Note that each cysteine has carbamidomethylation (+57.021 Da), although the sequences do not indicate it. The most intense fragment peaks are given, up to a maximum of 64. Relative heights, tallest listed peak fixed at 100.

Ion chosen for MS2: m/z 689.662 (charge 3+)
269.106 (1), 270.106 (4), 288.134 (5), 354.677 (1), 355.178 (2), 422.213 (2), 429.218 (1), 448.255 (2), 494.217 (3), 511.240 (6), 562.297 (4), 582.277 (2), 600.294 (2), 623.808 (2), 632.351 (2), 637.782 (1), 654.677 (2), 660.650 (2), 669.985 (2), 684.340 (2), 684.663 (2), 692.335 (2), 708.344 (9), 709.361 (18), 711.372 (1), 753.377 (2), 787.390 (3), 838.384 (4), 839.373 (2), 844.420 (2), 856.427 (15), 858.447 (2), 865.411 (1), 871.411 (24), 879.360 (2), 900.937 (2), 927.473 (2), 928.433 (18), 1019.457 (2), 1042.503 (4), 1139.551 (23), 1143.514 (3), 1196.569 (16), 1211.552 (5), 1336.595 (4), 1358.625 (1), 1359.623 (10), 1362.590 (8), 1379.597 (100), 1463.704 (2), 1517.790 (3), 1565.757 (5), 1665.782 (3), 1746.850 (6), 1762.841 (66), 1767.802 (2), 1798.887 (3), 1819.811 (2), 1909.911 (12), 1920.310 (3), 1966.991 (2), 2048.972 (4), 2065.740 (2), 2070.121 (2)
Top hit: HMPQK(+86.04)YGPDAFFNFPGK (0.90)
Molecular formula: C98H135N23O25S; Calculated monoisotopic mass: 2065.9720 Da; Explained intensity: 38%; Protein's organism: Mus musculus; Observed mass: 2065.964 Da; Residues whose order the peaks leave open: H1-M2, P3-Q4, F14-K17
Ion assignments: 871.411 = b6 | 1139.551 = y10 | 709.361 = y6 | 928.433 = b7 | 1196.569 = y11 | 856.427 = y7 | 1359.623 = y12 | 708.344 = b5 | 1211.552 = b10 | 1042.503 = y9 | 562.297 = y5 | 270.106 = int(GPD) | 787.390 = y13^2 | 494.217 = b4 | 1798.887 = y15 | 692.335 = y6-NH3 | 448.255 = y4 | 927.473 = y8 | 600.294 = y15^3 | 354.677 = b5^2 | 1358.625 = b11 | 269.106 = b2

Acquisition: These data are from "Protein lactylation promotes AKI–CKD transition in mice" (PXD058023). The sample was taken from Mus musculus. Conditions of this sample: material: kidney. Protease used: trypsin. Analysis was carried out on timsTOF Pro. These are deconvoluted peaks, so an ion of higher charge, the precursor included, can appear at its 1+ m/z.